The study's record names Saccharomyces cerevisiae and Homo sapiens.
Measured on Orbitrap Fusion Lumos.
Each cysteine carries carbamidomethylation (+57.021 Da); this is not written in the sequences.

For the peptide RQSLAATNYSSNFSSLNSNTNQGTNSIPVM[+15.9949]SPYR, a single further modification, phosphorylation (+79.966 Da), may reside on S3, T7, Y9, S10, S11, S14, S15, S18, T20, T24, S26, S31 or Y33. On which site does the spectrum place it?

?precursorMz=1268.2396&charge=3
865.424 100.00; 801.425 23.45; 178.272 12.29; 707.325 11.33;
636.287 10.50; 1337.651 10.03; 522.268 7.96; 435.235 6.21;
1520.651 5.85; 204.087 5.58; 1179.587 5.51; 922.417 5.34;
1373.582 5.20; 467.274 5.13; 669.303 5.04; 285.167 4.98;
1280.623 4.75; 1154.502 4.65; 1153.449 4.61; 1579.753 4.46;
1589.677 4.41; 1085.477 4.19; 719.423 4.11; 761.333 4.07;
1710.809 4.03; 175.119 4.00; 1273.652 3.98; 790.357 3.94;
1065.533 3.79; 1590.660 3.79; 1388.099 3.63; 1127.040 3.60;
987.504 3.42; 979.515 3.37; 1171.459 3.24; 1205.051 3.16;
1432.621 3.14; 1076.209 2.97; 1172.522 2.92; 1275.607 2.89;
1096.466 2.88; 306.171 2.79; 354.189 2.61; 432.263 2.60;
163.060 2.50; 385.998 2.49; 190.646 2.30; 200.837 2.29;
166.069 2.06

site: S3 | peptide: RQS[+79.9663]LAATNYSSNFSSLNSNTNQGTNSIPVM[+15.9949]SPYR. The evidence from b5 at 636.287 and b6 at 707.325 fits S3 and not T7. A fit to b5 at 636.287, b6 at 707.325 and b8 at 922.417 is obtained with S3 and not with Y9. The observation of b5 at 636.287, b6 at 707.325 and b8 at 922.417 is consistent with S3 and inconsistent with S10.

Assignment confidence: confident, 99%
Ion assignments: y1 = 175.119, b2 = 285.167, b3-H3PO4 = 354.189, y3 = 435.235, b4-H3PO4 = 467.274, y4 = 522.268, b5 = 636.287, y5 = 669.303, b6 = 707.325, y7-CH4SO = 801.425, y7 = 865.424, b8 = 922.417, b9-H3PO4 = 987.504, y9 = 1065.533, b9 = 1085.477, b10-H2O = 1154.502, b10 = 1172.522, y10 = 1179.587, y12-CH4SO = 1273.652, b12-H3PO4 = 1275.607, y11 = 1280.623, y12 = 1337.651, b12 = 1373.582, b13 = 1520.651, y14 = 1579.753, b14-H2O = 1589.677, b14-NH3 = 1590.660, y32-H3PO4²⁺ = 1710.809